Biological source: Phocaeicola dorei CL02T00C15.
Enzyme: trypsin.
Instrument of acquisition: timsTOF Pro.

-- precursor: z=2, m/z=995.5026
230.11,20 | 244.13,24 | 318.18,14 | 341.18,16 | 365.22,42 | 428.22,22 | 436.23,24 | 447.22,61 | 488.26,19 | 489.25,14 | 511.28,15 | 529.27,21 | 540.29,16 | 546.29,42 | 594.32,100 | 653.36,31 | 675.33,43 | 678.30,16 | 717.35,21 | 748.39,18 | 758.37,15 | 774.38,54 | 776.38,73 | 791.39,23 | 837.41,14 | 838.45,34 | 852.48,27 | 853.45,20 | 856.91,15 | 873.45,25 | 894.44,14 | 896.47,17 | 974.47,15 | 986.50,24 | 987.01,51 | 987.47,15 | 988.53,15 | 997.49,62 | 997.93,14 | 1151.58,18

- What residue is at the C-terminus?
  R, arginine.

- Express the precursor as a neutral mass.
  1988.991 Da, which is the difference m/z − 1.00728 multiplied by 2.

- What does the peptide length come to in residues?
  It contains 19 residues.

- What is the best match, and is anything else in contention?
  GFLEVETPMLVGSTPEGAR, 99%

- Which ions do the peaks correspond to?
  776.38 -> b7, 447.22 -> b4, 774.38 -> y8, 987.01 -> precursor-18^2+ 13C, 675.33 -> b6, 546.29 -> b5, 873.45 -> b8, 244.13 -> internal VGS, 986.50 -> precursor-18^2+, 428.22 -> y9-18^2+, 529.27 -> y5, 717.35 -> y7, 758.37 -> b7-18, 318.18 -> b3

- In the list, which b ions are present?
  b3, b4, b5, b6, b7 and b8.

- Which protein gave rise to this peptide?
  Aspartate--tRNA ligase (aspS, A0A5C6L854), residues 158 to 176.